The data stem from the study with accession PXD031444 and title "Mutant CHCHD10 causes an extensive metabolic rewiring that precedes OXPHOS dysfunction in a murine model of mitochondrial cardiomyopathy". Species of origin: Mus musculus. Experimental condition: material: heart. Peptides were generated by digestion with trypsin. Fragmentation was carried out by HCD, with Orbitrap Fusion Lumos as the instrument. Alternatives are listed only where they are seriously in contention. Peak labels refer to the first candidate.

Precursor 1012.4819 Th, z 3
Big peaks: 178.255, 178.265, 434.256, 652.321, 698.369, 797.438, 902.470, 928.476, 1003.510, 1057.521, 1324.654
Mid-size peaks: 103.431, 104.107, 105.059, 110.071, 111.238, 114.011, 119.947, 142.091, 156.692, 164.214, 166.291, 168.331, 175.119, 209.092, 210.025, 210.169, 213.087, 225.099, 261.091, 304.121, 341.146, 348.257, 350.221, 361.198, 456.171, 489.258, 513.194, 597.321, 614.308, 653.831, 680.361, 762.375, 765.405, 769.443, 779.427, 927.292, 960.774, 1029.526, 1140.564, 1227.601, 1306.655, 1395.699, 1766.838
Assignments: {"797.438": "b4", "1057.521": "b6", "1324.654": "y10", "698.369": "b3", "928.476": "b5", "1003.510": "y7", "902.470": "y6", "652.321": "y4", "434.256": "b1", "597.321": "b2", "765.405": "y5", "175.119": "y1", "1227.601": "y9", "680.361": "b3-H2O", "110.071": "immonium H", "1140.564": "y8", "489.258": "y3", "779.427": "b4-H2O", "341.146": "internal PDQ", "1395.699": "y11", "769.443": "a4", "213.087": "internal PD", "456.171": "internal PDQD", "361.198": "y2", "1029.526": "a6", "653.831": "y10-H2O++", "1766.838": "y15", "1306.655": "y10-H2O", "762.375": "y13++", "225.099": "internal SH", "513.194": "internal PDQDG", "614.308": "y9++", "261.091": "internal ME"}
Candidate: [TMTpro]-EYTVMEPDQDGAAPSHTHIYQWR
P(correct): 99%
Other candidates: none
Calculated mass: 3034.4204 Da
Protein's organism: Mus musculus